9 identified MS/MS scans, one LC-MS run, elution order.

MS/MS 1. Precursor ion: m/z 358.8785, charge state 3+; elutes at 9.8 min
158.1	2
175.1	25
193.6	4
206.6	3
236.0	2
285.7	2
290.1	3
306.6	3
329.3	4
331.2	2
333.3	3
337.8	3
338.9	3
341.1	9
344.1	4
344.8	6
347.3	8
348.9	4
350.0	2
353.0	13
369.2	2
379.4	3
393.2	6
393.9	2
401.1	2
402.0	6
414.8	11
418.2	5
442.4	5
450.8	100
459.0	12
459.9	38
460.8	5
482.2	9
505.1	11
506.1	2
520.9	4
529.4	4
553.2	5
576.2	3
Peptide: [+229.1629]-RLASQDR
Confidence: firm, 99%
Monoisotopic mass: 1073.6144 Da; Source protein: Intermembrane lipid transfer protein VPS13C (Vps13c, Q8BX70)
Peak labels: 450.8 (b(6)++); 175.1 (y(1)); 353.0 (prec-H2O+++); 505.1 (y(4)); 482.2 (b(2)-NH3); 393.2 (b(5)++); 418.2 (y(3)); 290.1 (y(2)); 576.2 (y(5)); 506.1 (y(4) isotope); 401.1 (y(3)-NH3); 158.1 (y(1)-NH3)

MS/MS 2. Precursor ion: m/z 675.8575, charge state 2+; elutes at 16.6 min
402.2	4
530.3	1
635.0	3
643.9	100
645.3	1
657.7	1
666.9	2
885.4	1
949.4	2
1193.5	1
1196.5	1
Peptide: [+229.1629]-GDM[+15.9949]GSQGPK[+229.1629]
Confidence: good, 90%
Monoisotopic mass: 1349.7015 Da; Source protein: Collagen alpha-1(XVII) chain (Col17a1, Q07563)
Peak labels: 402.2 (b(2)); 666.9 (prec-H2O++); 949.4 (y(7)); 530.3 (y(3))

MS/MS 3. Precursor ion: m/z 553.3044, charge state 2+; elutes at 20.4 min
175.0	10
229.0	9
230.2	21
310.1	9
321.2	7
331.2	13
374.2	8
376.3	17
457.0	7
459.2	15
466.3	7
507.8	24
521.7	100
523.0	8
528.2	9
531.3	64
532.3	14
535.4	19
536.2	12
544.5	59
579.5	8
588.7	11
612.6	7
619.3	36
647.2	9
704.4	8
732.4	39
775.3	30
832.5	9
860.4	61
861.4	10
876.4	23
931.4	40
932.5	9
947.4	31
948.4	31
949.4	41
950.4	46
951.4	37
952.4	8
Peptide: [+229.1629]-TQC[+57.0215]LQAR
Confidence: firm, 99%
Monoisotopic mass: 1104.5913 Da; Source protein: Hexokinase-3 (Hk3, Q3TRM8)
Peak labels: 860.4 (b(5)); 544.5 (prec-H2O++); 931.4 (b(6)); 732.4 (b(4)); 619.3 (b(3)); 775.3 (y(6)); 459.2 (b(2)); 331.2 (b(1)); 861.4 (b(5) isotope); 175.0 (y(1)); 932.5 (b(6) isotope); 229.0 (y(2)-NH3); 647.2 (y(5)); 374.2 (y(3)); 704.4 (a(4))

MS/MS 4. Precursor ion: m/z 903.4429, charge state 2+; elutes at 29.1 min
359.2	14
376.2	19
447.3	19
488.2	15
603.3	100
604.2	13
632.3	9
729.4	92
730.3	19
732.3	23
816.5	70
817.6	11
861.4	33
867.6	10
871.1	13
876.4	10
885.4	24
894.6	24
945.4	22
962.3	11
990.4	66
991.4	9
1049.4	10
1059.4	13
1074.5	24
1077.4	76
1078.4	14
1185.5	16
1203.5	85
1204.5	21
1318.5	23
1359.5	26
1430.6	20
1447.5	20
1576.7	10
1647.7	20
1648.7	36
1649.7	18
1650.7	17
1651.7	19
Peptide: [+229.1629]-EEDEEESPGQAK[+229.1629]
Confidence: firm, 99%
Monoisotopic mass: 1804.8732 Da; Source protein: Calreticulin (Calr, P14211)
Peak labels: 603.3 (b(3)); 729.4 (y(5)); 1203.5 (y(9)); 1077.4 (b(7)); 816.5 (y(6)); 990.4 (b(6)); 861.4 (b(5)); 1359.5 (b(10)); 1074.5 (y(8)); 894.6 (prec-H2O++); 732.3 (b(4)); 1318.5 (y(10)); 945.4 (y(7)); 1204.5 (y(9) isotope); 1447.5 (y(11)); 1430.6 (b(11)); 447.3 (y(2)); 730.3 (y(5) isotope); 376.2 (y(1)); 1185.5 (y(9)-H2O); 488.2 (b(2)); 1078.4 (b(7) isotope); 359.2 (b(1)); 1059.4 (b(7)-H2O); 604.2 (b(3) isotope); 817.6 (y(6) isotope); 962.3 (a(6)); 1049.4 (a(7)); 632.3 (y(4)); 991.4 (b(6) isotope)

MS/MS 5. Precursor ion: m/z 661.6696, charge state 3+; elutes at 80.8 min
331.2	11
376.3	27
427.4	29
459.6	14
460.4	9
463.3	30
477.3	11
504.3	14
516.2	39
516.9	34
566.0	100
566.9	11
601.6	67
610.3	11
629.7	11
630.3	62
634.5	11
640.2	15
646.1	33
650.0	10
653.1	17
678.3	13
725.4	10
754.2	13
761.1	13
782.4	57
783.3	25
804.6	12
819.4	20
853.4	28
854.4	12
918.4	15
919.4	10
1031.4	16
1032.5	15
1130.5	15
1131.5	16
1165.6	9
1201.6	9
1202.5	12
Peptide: [+229.1629]-TPSC[+57.0215]QDIVAGDM[+15.9949]SK[+229.1629]
Confidence: firm, 99%
Monoisotopic mass: 1981.9855 Da; Source protein: Lymphocyte-specific protein 1 (Lsp1, P19973)
Peak labels: 566.0 (b(8)++); 601.6 (b(9)++); 782.4 (y(5)); 516.2 (b(7)++); 463.3 (y(2)); 427.4 (y(6)++); 853.4 (y(6)); 376.3 (y(1)); 783.3 (y(5) isotope); 1031.4 (b(7)); 918.4 (b(6)); 1130.5 (b(8)); 678.3 (b(11)-H2O++); 761.1 (b(12)++); 854.4 (y(6) isotope); 804.6 (b(13)++); 610.3 (y(3)); 331.2 (b(1)); 629.7 (b(10)++); 725.4 (y(4)); 919.4 (b(6) isotope); 1201.6 (b(9))

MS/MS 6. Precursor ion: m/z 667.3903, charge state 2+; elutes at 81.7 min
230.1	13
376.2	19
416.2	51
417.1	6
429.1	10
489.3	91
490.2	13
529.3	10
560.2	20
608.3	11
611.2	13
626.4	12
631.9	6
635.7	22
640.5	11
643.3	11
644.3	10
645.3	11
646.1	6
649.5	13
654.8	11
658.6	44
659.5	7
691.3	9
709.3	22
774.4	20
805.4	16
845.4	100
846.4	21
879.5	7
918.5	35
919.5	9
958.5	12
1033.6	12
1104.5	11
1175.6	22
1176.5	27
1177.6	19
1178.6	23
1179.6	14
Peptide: [+229.1629]-ADLNSDIK[+229.1629]
Confidence: firm, 99%
Monoisotopic mass: 1332.7655 Da; Source protein: Major urinary protein 4 (Mup4, P11590)
Peak labels: 845.4 (b(6)); 489.3 (y(2)); 416.2 (b(2)); 658.6 (prec-H2O++); 918.5 (y(6)); 846.4 (b(6) isotope); 376.2 (y(1)); 805.4 (y(5)); 490.2 (y(2) isotope); 958.5 (b(7)); 1033.6 (y(7)); 626.4 (b(4)-NH3); 643.3 (b(4)); 529.3 (b(3)); 691.3 (y(4)); 919.5 (y(6) isotope); 417.1 (b(2) isotope)

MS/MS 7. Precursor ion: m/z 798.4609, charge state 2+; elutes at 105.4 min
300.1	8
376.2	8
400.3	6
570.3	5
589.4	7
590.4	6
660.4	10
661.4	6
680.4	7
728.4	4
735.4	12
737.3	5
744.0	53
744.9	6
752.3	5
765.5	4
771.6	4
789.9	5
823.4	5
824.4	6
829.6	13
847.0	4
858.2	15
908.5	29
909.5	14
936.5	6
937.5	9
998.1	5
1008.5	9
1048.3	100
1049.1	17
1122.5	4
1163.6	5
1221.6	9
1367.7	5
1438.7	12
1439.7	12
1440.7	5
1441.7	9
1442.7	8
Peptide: [+229.1629]-GFSSGSAIAGGVK[+229.1629]
Confidence: good, 90%
Monoisotopic mass: 1594.9085 Da; Source protein: Keratin, type II cytoskeletal 4 (Krt4, P07744)
Peak labels: 908.5 (a(8)); 660.4 (y(5)); 376.2 (y(1)); 589.4 (y(4)); 936.5 (b(8)); 823.4 (b(7)); 752.3 (b(6))

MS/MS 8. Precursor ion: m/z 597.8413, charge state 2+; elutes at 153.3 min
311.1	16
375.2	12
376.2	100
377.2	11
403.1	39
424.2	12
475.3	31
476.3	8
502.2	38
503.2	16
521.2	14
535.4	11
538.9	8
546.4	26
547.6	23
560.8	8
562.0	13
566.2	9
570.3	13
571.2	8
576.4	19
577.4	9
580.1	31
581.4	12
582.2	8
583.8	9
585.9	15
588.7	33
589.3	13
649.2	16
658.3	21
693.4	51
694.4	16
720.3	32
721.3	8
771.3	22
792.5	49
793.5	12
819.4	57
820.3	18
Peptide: [+42.0106]-M[+15.9949]NVVFAVK[+229.1629]
Confidence: firm, 99%
Monoisotopic mass: 1193.6681 Da; Source protein: Vacuolar protein sorting-associated protein 45 (Vps45, P97390)
Peak labels: 376.2 (y(1)); 819.4 (b(7)); 693.4 (y(4)); 792.5 (y(5)); 403.1 (b(3)); 502.2 (b(4)); 588.7 (prec-H2O++); 720.3 (b(6)); 475.3 (y(2)); 546.4 (y(3)); 820.3 (b(7) isotope); 649.2 (b(5)); 503.2 (b(4) isotope); 694.4 (y(4) isotope); 793.5 (y(5) isotope); 375.2 (a(3)); 377.2 (y(1) isotope); 721.3 (b(6) isotope); 476.3 (y(2) isotope)

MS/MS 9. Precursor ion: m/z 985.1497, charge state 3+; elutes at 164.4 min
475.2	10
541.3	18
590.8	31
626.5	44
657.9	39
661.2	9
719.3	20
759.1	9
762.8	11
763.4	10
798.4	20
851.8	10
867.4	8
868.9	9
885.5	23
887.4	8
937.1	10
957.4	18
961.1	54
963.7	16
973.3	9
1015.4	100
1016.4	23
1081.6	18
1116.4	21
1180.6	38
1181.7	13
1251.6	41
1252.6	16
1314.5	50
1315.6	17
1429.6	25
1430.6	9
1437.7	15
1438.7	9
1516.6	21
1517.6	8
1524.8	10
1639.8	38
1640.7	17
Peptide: [+229.1629]-ALSPAESPVVAWSDPTTPQEADGQDR
Confidence: good, 90%
Monoisotopic mass: 2952.4304 Da; Source protein: Cyclic nucleotide-gated channel beta-1 (Cngb1, E1AZ71)
Peak labels: 1015.4 (y(9)); 961.1 (b(17)-H2O++); 1314.5 (y(12)); 626.5 (b(11)++); 1251.6 (b(11)); 657.9 (y(12)++); 1180.6 (b(10)); 1639.8 (b(14)); 590.8 (b(10)++); 1429.6 (y(13)); 885.5 (b(7)); 1016.4 (y(9) isotope); 1516.6 (y(14)); 1116.4 (y(10)); 719.3 (b(12)++); 798.4 (b(6)); 1081.6 (b(9)); 541.3 (b(9)++); 1640.7 (b(14) isotope); 1315.6 (y(12) isotope); 1252.6 (b(11) isotope); 1437.7 (b(12)); 1181.7 (b(10) isotope); 762.8 (b(13)++); 1524.8 (b(13)); 937.1 (y(17)++); 851.8 (y(15)++); 475.2 (y(4)); 1438.7 (b(12) isotope); 661.2 (y(6)); 1430.6 (y(13) isotope); 868.9 (b(15)++); 759.1 (y(14)++); 1517.6 (y(14) isotope); 867.4 (b(7)-H2O); 887.4 (y(16)++)

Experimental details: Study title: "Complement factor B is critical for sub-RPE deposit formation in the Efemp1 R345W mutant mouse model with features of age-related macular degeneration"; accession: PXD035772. The sample was sourced from Mus musculus. Proteins were digested with trypsin. How were the spectra acquired? On Orbitrap Fusion Lumos, using CID. Low-resolution MS/MS; allow 0.5 m/z on fragment masses.